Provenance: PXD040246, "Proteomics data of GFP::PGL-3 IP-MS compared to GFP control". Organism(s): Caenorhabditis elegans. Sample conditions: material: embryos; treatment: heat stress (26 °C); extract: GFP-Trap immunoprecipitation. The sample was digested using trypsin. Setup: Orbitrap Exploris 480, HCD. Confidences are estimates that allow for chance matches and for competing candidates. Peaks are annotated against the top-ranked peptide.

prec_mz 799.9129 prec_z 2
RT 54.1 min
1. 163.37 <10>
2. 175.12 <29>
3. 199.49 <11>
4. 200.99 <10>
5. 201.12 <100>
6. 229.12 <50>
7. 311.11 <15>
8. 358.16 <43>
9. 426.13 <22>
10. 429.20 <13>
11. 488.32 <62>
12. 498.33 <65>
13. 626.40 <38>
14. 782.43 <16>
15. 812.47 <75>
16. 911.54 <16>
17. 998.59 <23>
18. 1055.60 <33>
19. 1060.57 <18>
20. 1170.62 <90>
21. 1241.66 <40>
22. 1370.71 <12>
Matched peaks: y1 at 175.12; a2 at 201.12; b2 at 229.12; b3 at 358.16; b4 at 429.20; y4 at 498.33; y5 at 626.40; y6 at 812.47; y7 at 911.54; y8 at 998.59; y9 at 1055.60; y10 at 1170.62; y11 at 1241.66; y12 at 1370.71
Top candidate: DIEAN[+0.9840]GSVWQPLLR (prob. 99%)
Modified residues: deamidation on N5; Elemental formula: C71H111N19O23; Share of listed intensity explained: 79%; Backbone bonds with an ion: 10 of 13; Protein: Serine/threonine-protein phosphatase 6 regulatory subunit (saps-1, B2D6K9); Residues: 354-367; Organism: Caenorhabditis elegans; Observed mass: 1597.811 Da; Order not shown by the fragments: D1-I2, P11-L13